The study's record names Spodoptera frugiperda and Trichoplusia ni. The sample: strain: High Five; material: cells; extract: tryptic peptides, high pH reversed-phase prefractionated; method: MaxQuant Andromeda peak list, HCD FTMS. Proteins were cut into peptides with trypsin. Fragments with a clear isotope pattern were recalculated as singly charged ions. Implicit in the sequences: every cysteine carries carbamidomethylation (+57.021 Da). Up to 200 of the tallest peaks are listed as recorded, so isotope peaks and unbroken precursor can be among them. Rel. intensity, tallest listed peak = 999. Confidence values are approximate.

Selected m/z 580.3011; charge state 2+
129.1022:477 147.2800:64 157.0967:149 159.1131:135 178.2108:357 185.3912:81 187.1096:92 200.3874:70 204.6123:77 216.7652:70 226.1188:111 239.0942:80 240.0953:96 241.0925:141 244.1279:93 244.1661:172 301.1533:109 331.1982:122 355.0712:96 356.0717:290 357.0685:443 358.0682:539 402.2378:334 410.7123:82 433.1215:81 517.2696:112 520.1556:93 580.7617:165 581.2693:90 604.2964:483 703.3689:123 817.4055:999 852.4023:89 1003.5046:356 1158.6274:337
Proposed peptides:
- GVSVNVSN(+0.98)ASPK, 98%
Modified residues: deamidation on N8 | Calculated mass: 1158.5881 Da | Measured neutral mass: 1158.588 Da | Order taken from the database: G1-V2, P11-K12
Labelled peaks:
817.4055: y8
604.2964: y6
129.1022: a2
1003.5046: y10
402.2378: y4
244.1661: y2
157.0967: b2
159.1131: internal VS-CO
703.3689: y7
331.1982: y3
517.2696: y5
226.1188: b3-H2O
301.1533: internal SVN
244.1279: b3
187.1096: internal VS